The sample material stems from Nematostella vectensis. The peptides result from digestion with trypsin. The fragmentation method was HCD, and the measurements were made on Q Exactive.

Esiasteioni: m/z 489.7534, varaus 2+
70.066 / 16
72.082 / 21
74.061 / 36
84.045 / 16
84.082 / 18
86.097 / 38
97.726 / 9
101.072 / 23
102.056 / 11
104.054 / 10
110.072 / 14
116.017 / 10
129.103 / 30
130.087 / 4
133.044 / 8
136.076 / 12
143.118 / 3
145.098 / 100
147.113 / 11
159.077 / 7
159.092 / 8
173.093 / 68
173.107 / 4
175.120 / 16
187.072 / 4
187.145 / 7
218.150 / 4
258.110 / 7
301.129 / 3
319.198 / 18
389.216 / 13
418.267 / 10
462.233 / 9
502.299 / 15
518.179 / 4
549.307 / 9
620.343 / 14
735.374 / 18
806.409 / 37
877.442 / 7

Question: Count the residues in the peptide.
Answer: A total of 10 residues.

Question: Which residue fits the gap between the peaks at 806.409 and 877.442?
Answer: Taking the difference yields 71.033, in agreement with alanine (A), residue mass 71.037.

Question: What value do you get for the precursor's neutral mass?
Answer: 977.492 Da, where the mass equals 2 times (m/z − 1.00728).

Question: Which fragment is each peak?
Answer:
m/z 147.11: y1
m/z 218.15: y2
m/z 319.20: y3
m/z 418.27: y4
m/z 549.31: y5
m/z 620.34: y6
m/z 735.37: y7
m/z 806.41: y8
m/z 877.44: y9
m/z 173.09: b2
m/z 129.10: y1-H2O
m/z 130.09: y1-NH3
m/z 74.06: a1
m/z 145.10: a2
m/z 159.08: internal AD-CO
m/z 187.07: internal AD
m/z 258.11: internal AAD
m/z 72.08: imm V
m/z 84.08: imm K-NH3
m/z 104.05: imm M

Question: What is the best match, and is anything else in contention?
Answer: TAADAMVTAK - 99%

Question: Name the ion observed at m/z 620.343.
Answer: The signal at m/z 620.343 corresponds to y6, namely the last 6 residues (AMVTAK), charge 1+.